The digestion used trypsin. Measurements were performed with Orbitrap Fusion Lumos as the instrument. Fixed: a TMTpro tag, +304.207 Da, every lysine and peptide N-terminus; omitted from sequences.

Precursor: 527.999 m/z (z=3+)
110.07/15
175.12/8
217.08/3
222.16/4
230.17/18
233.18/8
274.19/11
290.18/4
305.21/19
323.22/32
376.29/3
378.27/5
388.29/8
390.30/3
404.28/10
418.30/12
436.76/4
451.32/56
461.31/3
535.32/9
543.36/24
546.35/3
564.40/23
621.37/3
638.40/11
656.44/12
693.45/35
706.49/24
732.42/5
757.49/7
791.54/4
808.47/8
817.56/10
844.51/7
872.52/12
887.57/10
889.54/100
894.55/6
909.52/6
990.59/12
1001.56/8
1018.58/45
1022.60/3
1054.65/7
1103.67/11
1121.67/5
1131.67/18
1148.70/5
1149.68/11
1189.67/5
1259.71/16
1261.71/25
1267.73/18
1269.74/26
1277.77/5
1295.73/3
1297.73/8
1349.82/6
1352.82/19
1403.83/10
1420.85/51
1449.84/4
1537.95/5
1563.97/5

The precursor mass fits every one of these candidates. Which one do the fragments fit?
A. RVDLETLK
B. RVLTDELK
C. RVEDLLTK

Option: B; peptide: RVLTDELK.

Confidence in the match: very strong, 99%
Annotated peaks: 217.08 TD internal | 305.21 intact tag | 436.76 b5-NH3(2+) | 451.32 y1 | 461.31 b1 | 543.36 b2-NH3 | 564.40 y2 | 656.44 b3-NH3 | 693.45 y3 | 757.49 b4-NH3 | 808.47 y4 | 872.52 b5-NH3 | 889.54 b5 | 909.52 y5 | 990.59 a6 | 1001.56 b6-NH3 | 1018.58 b6 | 1022.60 y6 | 1103.67 y7-H2O | 1121.67 y7 | 1131.67 b7